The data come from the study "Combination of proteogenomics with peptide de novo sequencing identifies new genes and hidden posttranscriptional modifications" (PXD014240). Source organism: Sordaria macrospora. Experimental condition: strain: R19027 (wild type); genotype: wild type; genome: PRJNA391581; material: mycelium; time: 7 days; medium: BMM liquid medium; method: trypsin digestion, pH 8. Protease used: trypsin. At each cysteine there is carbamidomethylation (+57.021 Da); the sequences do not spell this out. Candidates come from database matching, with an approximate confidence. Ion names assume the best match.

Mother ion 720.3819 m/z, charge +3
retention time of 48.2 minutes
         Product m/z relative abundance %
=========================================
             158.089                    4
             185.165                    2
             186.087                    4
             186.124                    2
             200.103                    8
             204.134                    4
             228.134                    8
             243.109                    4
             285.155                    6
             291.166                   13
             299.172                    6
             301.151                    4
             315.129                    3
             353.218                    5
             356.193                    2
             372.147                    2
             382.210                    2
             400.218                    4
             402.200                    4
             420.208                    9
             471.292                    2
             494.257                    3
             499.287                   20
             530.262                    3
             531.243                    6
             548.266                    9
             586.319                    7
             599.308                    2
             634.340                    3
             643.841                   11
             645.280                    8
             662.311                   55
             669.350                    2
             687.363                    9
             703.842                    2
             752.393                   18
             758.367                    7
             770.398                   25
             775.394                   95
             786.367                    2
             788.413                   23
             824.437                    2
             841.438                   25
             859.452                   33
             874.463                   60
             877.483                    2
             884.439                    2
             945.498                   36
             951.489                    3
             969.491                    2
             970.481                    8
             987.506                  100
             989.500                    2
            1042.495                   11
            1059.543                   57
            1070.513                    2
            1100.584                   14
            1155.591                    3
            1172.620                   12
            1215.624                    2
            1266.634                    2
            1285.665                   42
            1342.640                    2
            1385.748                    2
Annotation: [(204.134, "y2"), (291.166, "y3"), (420.208, "y4"), (548.266, "y5"), (662.311, "y6"), (775.394, "y7"), (874.463, "y8"), (945.498, "y9"), (1059.543, "y10"), (1172.620, "y11"), (186.124, "b2"), (301.151, "b3"), (400.218, "b4"), (499.287, "b5"), (586.319, "b6"), (687.363, "b7"), (788.413, "b8"), (859.452, "b9"), (987.506, "b10"), (494.257, "b10²⁺"), (1100.584, "b11"), (1285.665, "b13"), (402.200, "y4-H2O"), (530.262, "y5-H2O"), (531.243, "y5-NH3"), (645.280, "y6-NH3"), (758.367, "y7-NH3"), (1155.591, "y11-NH3"), (382.210, "b4-H2O"), (669.350, "b7-H2O"), (770.398, "b8-H2O"), (841.438, "b9-H2O"), (969.491, "b10-H2O"), (970.481, "b10-NH3"), (599.308, "b12-NH3²⁺"), (634.340, "b13-H2O²⁺"), (471.292, "a5"), (186.087, "int. NA"), (200.103, "int. AQ"), (228.134, "int. IN"), (243.109, "int. NQ"), (285.155, "int. NAV"), (299.172, "int. INA"), (356.193, "int. QIN")]
Proposed peptide: KGDVVSTTAQINAVINQESGK (confidence 0.99)
Modified residues: none | Calculated mass: 2158.1230 Da | Error: +0.4 ppm | Cleavages seen: 18 of 20 | From protein: Fatty acid synthase subunit beta (SMACR_00840, A0A8S8ZKQ6) | Observed mass: 2158.124 Da